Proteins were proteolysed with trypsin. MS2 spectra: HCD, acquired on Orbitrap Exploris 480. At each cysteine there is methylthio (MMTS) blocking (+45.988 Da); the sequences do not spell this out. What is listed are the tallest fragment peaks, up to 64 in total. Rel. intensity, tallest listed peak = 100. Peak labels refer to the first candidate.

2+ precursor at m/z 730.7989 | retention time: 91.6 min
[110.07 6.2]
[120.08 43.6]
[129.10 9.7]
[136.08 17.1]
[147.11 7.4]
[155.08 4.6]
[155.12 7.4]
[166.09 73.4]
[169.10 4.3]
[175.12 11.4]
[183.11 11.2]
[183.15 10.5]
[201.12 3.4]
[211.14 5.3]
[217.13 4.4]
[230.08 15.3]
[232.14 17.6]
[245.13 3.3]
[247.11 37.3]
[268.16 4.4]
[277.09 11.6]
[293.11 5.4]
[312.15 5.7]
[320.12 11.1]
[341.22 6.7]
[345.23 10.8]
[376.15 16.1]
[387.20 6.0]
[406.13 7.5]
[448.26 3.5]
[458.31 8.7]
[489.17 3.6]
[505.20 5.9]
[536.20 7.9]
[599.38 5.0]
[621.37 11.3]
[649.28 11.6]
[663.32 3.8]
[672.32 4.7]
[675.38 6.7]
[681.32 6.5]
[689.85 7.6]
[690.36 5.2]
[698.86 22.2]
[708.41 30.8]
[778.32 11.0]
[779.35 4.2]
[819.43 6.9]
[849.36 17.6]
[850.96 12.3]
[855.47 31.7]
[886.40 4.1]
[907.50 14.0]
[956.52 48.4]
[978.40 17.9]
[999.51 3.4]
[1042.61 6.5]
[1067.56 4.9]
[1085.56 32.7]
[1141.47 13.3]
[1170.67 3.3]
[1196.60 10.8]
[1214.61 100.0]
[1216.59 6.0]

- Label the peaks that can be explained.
  120.08 is imm(F), 136.08 is imm(Y), 175.12 is y1, 320.12 is b3, 387.20 is y3, 536.20 is y4, 649.28 is y5, 778.32 is y6, 849.36 is y7, 978.40 is y8, 1141.47 is y9

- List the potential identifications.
  DGFYEAELCPDR
Probability correct: 99%
Probable co-eluting peptide: VM[Oxidation]EETFSYLLGR/2 at m/z 730.85, with 232.14 is y2, 247.11 is b2, 345.23 is y3, 376.15 is b3, 458.31 is y4, 505.20 is b4, 621.37 is y5, 708.41 is y6, 855.47 is y7, 956.52 is y8, 1085.56 is y9, 1214.61 is y10